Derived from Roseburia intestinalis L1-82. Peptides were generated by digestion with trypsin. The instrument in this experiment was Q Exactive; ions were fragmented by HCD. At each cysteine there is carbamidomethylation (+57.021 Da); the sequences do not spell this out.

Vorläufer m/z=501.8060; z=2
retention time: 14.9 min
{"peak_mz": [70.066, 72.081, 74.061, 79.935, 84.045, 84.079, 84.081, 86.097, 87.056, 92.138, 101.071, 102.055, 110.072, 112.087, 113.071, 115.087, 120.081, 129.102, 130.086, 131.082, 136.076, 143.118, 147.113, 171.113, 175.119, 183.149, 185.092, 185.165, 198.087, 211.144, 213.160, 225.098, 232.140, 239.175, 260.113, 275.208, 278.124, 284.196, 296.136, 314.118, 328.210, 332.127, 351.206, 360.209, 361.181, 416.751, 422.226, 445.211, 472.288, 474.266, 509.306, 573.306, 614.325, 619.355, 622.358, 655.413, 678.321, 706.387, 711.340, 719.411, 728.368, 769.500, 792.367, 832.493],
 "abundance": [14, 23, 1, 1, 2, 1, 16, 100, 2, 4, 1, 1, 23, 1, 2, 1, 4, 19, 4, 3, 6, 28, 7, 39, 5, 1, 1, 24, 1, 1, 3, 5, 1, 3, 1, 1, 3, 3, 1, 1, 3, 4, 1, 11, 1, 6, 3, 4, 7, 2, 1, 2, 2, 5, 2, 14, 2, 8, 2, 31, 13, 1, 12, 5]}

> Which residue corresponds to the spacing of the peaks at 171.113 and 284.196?
The separation is 113.083, consistent with leucine or isoleucine (L/I) at residue mass 113.084.

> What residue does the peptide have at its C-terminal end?
Residue: lysine (K).

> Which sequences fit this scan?
AVIPSM[Oxidation]IKK
Confidence in the match: near certain, 99%

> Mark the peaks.
86.097 L/I immonium, 171.113 b2, 719.411 y6, 143.118 a2, 72.081 V immonium, 129.102 y1-H2O, 84.081 K-NH3 immonium, 655.413 y6-CH4SO, 70.066 P immonium, 360.209 y6(2+), 147.113 y1, 416.751 y7(2+), 832.493 y7, 332.127 int(PSM[Oxidation]), 445.211 int(IPSM[Oxidation]), 130.086 y1-NH3, 284.196 b3, 328.210 y6-CH4SO(2+), 573.306 int(PSM[Oxidation]IK), 622.358 y5, 275.208 y2, 211.144 int(IP), 351.206 y6-H2O(2+), 185.092 int(PS), 314.118 int(PSM[Oxidation]-H2O), 183.149 int(IP-CO)
Likely co-fragmented peptide: VINGM[Oxidation]IEGR, charge 2, m/z 502.76; its peaks: 175.119 y1, 213.160 b2, 232.140 y2, 361.181 y3, 474.266 y4, 678.321 y6, 792.367 y7